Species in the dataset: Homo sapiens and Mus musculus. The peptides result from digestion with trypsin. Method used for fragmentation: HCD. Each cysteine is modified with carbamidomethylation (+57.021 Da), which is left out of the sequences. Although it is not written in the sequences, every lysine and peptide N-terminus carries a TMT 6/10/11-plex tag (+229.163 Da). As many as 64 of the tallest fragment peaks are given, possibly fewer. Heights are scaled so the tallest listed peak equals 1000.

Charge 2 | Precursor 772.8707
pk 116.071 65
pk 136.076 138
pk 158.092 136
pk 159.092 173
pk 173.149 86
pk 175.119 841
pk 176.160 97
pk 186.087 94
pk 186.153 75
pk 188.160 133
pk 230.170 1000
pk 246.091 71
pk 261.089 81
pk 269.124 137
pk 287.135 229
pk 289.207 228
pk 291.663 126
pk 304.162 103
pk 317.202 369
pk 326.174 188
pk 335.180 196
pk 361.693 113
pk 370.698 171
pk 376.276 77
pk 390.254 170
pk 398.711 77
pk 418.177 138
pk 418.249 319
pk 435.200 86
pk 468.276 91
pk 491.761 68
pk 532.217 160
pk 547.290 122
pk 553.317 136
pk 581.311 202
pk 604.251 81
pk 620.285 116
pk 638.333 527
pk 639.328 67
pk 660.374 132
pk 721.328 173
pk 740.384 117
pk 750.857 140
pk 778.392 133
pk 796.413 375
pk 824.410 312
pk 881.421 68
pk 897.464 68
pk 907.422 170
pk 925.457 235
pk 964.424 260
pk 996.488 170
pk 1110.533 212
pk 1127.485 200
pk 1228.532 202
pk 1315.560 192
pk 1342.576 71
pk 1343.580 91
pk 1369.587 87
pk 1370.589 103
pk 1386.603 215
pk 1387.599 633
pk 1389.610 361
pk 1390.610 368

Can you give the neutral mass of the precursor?
1543.727 Da, found by subtracting 1.00728 from the m/z and multiplying the difference by 2.

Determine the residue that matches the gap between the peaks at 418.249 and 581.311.
For a gap of 163.062, the match is tyrosine (Y), with residue mass 163.063.

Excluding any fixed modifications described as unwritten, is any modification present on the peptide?
Nope.

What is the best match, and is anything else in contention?
STYGWTANMER
Conf.: 0.99
Lower-ranked matches: none close

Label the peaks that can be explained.
136.076 (Imm-Y); 158.092 (y1-NH3); 159.092 (Imm-W); 175.119 (y1); 186.087 (internal AN); 230.170 (intact tag); 246.091 (internal NM); 261.089 (internal ME); 287.135 (y2-NH3); 289.207 (a1); 304.162 (y2); 317.202 (b1); 390.254 (a2); 418.177 (y3-NH3); 418.249 (b2); 435.200 (y3); 532.217 (y4-NH3); 553.317 (a3); 581.311 (b3); 620.285 (y5); 638.333 (b4); 721.328 (y6); 796.413 (a5); 824.410 (b5); 897.464 (a6); 907.422 (y7); 925.457 (b6); 964.424 (y8); 996.488 (b7); 1110.533 (b8); 1127.485 (y9); 1228.532 (y10)